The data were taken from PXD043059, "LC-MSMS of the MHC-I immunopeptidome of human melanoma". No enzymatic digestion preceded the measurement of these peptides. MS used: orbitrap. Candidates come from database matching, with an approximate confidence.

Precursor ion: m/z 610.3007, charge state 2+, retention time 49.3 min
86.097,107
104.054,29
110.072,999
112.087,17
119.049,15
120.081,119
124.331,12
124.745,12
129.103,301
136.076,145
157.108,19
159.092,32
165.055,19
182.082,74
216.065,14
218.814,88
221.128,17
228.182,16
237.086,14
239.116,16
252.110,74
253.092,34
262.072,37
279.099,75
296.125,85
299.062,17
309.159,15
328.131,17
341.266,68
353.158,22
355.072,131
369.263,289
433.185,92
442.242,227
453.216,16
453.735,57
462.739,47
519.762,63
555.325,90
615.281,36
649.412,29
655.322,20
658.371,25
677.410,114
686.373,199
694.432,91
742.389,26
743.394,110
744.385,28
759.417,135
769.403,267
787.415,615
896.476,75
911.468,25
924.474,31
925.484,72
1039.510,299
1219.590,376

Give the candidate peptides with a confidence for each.
* RAVDLMTHNY | almost certain

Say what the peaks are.
182.082,y1
296.125,y2
433.185,y3
442.242,b4
555.325,b5
686.373,b6
787.415,b7
924.474,b8
462.739,b8++
519.762,b9++
279.099,y2-NH3
769.403,b7-H2O
453.735,b8-H2O++
658.371,a6
759.417,a7
896.476,a8
1219.590,prec
239.116,int TH
252.110,int HN
353.158,int THN
86.097,imm. L/I
104.054,imm. M
110.072,imm. H
112.087,imm. R-NH3
136.076,imm. Y